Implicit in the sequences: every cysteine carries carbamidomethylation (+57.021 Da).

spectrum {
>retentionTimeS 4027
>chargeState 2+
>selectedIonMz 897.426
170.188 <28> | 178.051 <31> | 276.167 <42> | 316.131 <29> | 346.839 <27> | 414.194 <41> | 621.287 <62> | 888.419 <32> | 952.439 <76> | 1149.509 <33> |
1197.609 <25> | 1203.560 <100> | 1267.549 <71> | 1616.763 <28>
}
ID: LAGADVPAM[Oxidation]PYAPTM[Oxidation]EK
Chance of being right: 0.60
Also possible: something unlisted - 0.40
Precursor neutral mass: 1792.837 Da
Assignments: 952.439 (y8+); 1267.549 (y11+); 621.287 (y5+); 888.419 (prec-H2O++); 316.131 (internal-PAM[Oxidation]); 1616.763 (y16-CH4SO+)

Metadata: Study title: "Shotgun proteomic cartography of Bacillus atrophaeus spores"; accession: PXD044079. Source organism: Bacillus atrophaeus ATCC 9372. Experimental condition: strain: ATCC 9372; material: spores; extract: SDS-PAGE single band, trypsin digest. The proteins had been digested by trypsin. The instrument was Q Exactive HF.